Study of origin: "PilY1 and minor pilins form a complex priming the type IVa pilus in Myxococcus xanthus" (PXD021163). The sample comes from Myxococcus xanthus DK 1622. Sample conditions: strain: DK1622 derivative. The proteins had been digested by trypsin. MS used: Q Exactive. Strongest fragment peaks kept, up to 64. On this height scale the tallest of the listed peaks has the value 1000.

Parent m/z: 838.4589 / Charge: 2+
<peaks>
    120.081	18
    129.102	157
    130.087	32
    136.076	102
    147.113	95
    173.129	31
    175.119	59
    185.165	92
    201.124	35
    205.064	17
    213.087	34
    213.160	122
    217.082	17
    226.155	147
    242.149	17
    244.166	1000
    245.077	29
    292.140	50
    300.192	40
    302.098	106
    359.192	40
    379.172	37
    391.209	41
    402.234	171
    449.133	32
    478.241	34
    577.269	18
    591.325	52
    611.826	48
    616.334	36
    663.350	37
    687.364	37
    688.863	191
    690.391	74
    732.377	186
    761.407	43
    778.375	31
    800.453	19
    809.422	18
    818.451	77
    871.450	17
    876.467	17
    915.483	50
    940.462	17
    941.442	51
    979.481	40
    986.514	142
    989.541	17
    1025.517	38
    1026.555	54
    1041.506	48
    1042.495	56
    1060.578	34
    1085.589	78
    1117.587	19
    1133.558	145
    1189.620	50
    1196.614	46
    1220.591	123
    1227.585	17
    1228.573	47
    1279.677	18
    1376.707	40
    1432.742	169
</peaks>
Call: LVSPGHVADLAGSIDPK
ID confidence: 99%
Modifications: none | Monoisotopic mass: 1674.8941 Da | Protein: Glutathione hydrolase proenzyme (ggt, Q1DCI3) | Protein positions: 356-372 | Taxon: Myxococcus xanthus | Observed mass: 1674.903 Da
Ion assignments: y(1)-H2O 129.10, y(1)-NH3 130.09, y(1) 147.11, int. SI-CO 173.13, a(2) 185.17, int. SI 201.12, int. DP 213.09, b(2) 213.16, y(2)-H2O 226.16, int. LAG 242.15, y(2) 244.17, int. PGH 292.14, b(3) 300.19, y(3) 359.19, int. SPGH 379.17, int. PGHV 391.21, int. PGHVAD 577.27, b(6) 591.33, y(12)²⁺ 611.83, y(6) 616.33, y(7) 687.36, y(14)²⁺ 688.86, b(7) 690.39, y(15)²⁺ 732.38, y(8) 800.45, b(9) 876.47, y(9) 915.48, y(10) 986.51, b(10) 989.54, b(11) 1060.58, y(11) 1085.59, b(12) 1117.59, y(13) 1279.68, y(14) 1376.71, b(15) 1432.74